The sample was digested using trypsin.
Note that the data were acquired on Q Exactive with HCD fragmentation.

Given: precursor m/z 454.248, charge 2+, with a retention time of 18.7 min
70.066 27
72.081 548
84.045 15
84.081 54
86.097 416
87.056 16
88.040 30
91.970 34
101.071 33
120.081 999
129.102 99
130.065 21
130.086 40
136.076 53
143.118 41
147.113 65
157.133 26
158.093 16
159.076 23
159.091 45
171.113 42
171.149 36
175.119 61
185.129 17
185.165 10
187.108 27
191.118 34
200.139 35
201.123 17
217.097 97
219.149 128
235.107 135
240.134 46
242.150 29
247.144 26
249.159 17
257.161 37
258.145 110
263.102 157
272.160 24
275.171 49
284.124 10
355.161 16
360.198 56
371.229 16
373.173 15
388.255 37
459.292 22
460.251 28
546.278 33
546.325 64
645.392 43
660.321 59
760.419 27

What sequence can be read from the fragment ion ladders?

The precursor at m/z 454.248, charge 2+, has a neutral mass of 906.481 Da.

We read the y series from the C-terminus, starting from water plus a proton (19.018):
y1 147.113: +128.095 = K
y2 275.171: +128.058 = Q
y3 388.255: +113.084 = L/I
y4 459.292: +71.037 = A
y5 546.325: +87.033 = S
y6 645.392: +99.067 = V
y7 760.419: +115.027 = D
From the final y ion to the full peptide (MH+): 147.07 = F

Matched to FDVSALQK, 906.481 Da calc. The masses do not tell L from I, so that choice is not read from the ladders.

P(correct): 0.99
Marked peaks: 72.08 [imm V], 84.05 [imm Q-NH3], 84.08 [imm K-NH3], 86.10 [imm L/I], 88.04 [imm D], 101.07 [imm Q], 120.08 [imm F], 129.10 [y1-H2O], 130.09 [y1-NH3], 147.11 [y1], 157.13 [int. AL-CO], 159.08 [int. SA], 185.13 [int. AL], 187.11 [int. VS], 235.11 [a2], 242.15 [int. LQ], 257.16 [y2-H2O], 258.15 [y2-NH3], 263.10 [b2], 272.16 [int. SAL], 275.17 [y2], 371.23 [y3-NH3], 373.17 [int. DVSA], 388.26 [y3], 459.29 [y4], 546.33 [y5], 645.39 [y6], 760.42 [y7]